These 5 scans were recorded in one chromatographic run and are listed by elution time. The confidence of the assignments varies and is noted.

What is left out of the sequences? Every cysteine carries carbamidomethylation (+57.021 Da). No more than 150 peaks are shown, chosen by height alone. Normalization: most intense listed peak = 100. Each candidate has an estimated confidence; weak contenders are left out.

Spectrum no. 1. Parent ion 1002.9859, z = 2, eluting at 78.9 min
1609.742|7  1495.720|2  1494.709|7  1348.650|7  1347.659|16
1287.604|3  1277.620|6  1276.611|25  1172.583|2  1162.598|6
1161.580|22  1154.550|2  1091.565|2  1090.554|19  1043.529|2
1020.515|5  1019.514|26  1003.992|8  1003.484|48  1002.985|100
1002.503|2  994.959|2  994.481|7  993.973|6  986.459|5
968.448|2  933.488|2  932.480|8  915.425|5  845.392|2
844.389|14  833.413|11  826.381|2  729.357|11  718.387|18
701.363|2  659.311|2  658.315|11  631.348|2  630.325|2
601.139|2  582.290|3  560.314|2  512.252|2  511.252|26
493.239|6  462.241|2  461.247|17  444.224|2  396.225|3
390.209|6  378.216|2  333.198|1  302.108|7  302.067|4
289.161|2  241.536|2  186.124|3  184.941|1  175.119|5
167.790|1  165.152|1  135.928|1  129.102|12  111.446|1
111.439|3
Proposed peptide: LN(-nh3)GKDFADAASVDSAVATNR
How sure: 70%
Annotation:
1002.985: precursor 2+
1003.484: precursor 2+ isotope
511.252: b5
1019.514: y10
1276.611: y13
1161.580: y12
1090.554: y11
718.387: y7
461.247: y4
1347.659: y14
844.389: b8
658.315: b6
833.413: y8
729.357: b7
1003.992: precursor 2+ 2nd isotope
932.480: y9
1609.742: y16
1494.709: y15
994.481: precursor-H2O 2+ isotope
993.973: precursor-H2O 2+
390.209: y3
493.239: b5-H2O
1277.620: y13 isotope
1020.515: y10 isotope
175.119: y1
986.459: b10
915.425: b9
396.225: b4
1287.604: b13
186.124: GK internal
933.488: y9 isotope
630.325: a6
1091.565: y11 isotope
826.381: b8-H2O
378.216: b4-H2O
968.448: b10-H2O
289.161: y2
631.348: y6
560.314: y5
701.363: y7-NH3
845.392: b8 isotope
1495.720: y15 isotope
1154.550: b12-H2O
444.224: y4-NH3
512.252: b5 isotope

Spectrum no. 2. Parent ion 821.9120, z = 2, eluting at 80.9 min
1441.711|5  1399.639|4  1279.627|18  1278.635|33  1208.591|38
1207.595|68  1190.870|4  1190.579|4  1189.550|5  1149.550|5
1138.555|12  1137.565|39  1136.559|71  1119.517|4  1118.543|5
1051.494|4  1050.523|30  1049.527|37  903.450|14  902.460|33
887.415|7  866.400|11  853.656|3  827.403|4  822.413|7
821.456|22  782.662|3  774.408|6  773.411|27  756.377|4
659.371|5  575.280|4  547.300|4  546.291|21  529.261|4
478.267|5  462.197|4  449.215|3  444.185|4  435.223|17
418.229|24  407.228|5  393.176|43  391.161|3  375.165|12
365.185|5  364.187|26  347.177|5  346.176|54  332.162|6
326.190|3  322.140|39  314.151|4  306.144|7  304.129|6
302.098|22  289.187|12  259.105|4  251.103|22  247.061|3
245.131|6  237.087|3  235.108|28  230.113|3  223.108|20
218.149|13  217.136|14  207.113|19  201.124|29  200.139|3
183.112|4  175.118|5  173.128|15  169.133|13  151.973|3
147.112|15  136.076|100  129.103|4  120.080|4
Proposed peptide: ISYAASFENLQEAAK isolated at M+1
How sure: 99%
Organism: Liquorilactobacillus hordei
Annotation:
136.076: immonium Y
1136.559: y10
1207.595: y11
346.176: b3-H2O
393.176: SYAA internal
322.140: SYA internal
1137.565: y10 isotope
1208.591: y11 isotope
1049.527: y9
902.460: y8
1278.635: y12
1050.523: y9 isotope
201.124: b2
235.108: YA internal
773.411: y7
364.187: b3
418.229: y4
251.103: SY internal
546.291: y5
223.108: SY-CO internal
207.113: YA-CO internal
435.223: b4
173.128: a2
147.112: y1
218.149: y2
289.187: y3
306.144: YAA internal
774.408: y7 isotope
304.129: SYA-H2O internal
1441.711: y13
347.177: b3-H2O isotope
1118.543: y10-H2O
407.228: a4
659.371: y6
1190.579: y11-NH3
575.280: b6-H2O
129.103: y1-H2O
183.112: b2-H2O
529.261: y5-NH3
120.080: immonium F
391.161: FEN internal
200.139: y2-H2O
230.113: AAS internal

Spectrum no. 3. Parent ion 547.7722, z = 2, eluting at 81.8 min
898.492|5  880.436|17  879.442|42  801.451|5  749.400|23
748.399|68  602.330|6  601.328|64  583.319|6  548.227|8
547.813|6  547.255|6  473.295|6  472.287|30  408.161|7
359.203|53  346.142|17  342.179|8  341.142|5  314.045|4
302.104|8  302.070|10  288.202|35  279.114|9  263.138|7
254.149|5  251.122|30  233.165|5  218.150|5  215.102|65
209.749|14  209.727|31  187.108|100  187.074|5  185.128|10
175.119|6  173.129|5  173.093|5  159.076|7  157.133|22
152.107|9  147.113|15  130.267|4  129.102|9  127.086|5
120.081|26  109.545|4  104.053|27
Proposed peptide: DVMFEIPSR isolated at M+1
How sure: 99%
Organism: Liquorilactobacillus hordei
Annotation:
187.108: a2
748.399: y6
215.102: b2
601.328: y5
359.203: y3
879.442: y7
472.287: y4
251.122: MF-CO internal
104.053: immonium M
120.081: immonium F
749.400: y6 isotope
346.142: b3
279.114: MF internal
342.179: y3-NH3
408.161: MFE internal
602.330: y5 isotope
175.119: y1
583.319: y5-H2O
473.295: y4 isotope

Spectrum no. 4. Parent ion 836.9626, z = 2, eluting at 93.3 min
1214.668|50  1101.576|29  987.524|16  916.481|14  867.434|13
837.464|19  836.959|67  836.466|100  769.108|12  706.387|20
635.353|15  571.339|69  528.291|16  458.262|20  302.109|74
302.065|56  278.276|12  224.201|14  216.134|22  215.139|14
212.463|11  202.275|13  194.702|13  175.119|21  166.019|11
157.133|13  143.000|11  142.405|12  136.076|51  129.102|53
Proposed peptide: SKELLNALDALEVEK isolated at M+1
How sure: 90%
Organism: Liquorilactobacillus hordei
Annotation:
836.466: precursor 2+
571.339: b5
129.102: y1-H2O
1214.668: y11
1101.576: y10
216.134: b2
458.262: b4
528.291: b10 2+
987.524: y9
916.481: y8

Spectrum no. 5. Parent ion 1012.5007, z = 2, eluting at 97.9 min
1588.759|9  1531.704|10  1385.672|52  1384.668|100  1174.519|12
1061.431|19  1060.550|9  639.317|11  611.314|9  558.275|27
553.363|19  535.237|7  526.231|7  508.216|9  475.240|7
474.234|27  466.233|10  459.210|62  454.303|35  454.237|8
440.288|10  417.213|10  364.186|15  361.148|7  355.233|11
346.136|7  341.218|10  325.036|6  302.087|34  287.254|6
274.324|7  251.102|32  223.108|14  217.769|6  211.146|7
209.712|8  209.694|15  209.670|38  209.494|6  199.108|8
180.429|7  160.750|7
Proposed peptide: SYIAGFPIISNDNYGTYK isolated at M+1
How sure: 90%
Organism: Liquorilactobacillus hordei
Annotation:
1384.668: y12
1385.672: y12 isotope
251.102: b2
474.234: b5-H2O
364.186: b3
223.108: a2
639.317: b6
417.213: b4-H2O
1588.759: y14
611.314: a6
475.240: b5-H2O isotope

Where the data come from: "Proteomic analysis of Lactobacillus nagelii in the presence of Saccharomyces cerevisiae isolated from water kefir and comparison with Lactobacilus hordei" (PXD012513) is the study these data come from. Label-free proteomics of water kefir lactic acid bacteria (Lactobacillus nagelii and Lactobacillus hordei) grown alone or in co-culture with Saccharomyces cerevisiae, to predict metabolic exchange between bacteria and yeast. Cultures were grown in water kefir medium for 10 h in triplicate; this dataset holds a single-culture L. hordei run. Recorded for this sample: organism: Liquorilactobacillus hordei; strain: TMW 1.1822; material: whole culture cells; treatment: none (single culture); time: 10 hour; medium: water kefir medium. Proteolysis was carried out with trypsin. Measured on Q Exactive HF (HCD).